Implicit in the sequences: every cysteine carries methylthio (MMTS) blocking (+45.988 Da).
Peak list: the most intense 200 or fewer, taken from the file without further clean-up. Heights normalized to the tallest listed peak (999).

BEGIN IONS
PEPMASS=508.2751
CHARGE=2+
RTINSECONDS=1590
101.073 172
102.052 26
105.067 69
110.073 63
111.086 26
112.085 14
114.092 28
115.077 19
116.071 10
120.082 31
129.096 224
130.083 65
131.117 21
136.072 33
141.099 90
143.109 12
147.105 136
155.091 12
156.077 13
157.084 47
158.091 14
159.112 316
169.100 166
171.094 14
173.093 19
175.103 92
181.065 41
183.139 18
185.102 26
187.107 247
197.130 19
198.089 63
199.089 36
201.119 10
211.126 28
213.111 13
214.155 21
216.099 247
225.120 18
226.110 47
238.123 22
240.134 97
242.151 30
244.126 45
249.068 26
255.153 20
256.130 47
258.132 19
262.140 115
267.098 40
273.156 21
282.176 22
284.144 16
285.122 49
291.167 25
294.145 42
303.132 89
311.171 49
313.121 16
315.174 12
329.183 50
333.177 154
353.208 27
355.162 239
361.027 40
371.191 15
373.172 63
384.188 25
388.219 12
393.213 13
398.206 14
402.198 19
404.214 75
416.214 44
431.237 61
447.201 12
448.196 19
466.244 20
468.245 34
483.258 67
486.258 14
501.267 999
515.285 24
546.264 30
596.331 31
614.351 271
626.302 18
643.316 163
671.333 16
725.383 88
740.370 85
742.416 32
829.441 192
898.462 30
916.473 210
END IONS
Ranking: {"VSSQLPAADK": 0.99}
Chemical formula: C43H74N12O16
Calculated monoisotopic mass: 1014.5346 Da
Intensity explained: 62%
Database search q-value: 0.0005
Precursor neutral mass: 1014.536 Da
Peak annotations: {"262.140": "y2 +DK", "333.177": "y3 +A", "404.214": "y4 +A", "501.267": "y5 +P", "614.351": "y6 +L", "742.416": "y7 +Q", "829.441": "y8 +S", "916.473": "y9 +S", "187.107": "b2 +VS", "402.198": "b4 +SQ", "515.285": "b5 +L", "244.126": "y2-18", "483.258": "y5-18", "725.383": "y7-17", "898.462": "y9-18", "169.100": "b2-18", "256.130": "b3-18", "384.188": "b4-18", "159.112": "a2", "198.089": "internal SQ-18", "214.155": "internal QL-28", "216.099": "internal SQ", "240.134": "internal PAA", "242.151": "internal QL", "285.122": "internal SSQ-18", "303.132": "internal SSQ", "311.171": "internal SQL-18", "329.183": "internal SQL", "355.162": "internal PAAD", "416.214": "internal SSQL"}

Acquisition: Organism(s): Solanum tuberosum. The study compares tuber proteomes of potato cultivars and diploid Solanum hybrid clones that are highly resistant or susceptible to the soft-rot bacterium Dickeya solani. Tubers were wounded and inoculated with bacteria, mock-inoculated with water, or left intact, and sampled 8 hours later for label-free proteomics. Recorded for this sample: material: tuber tissue. Digested with trypsin. Which instrument? Q Exactive.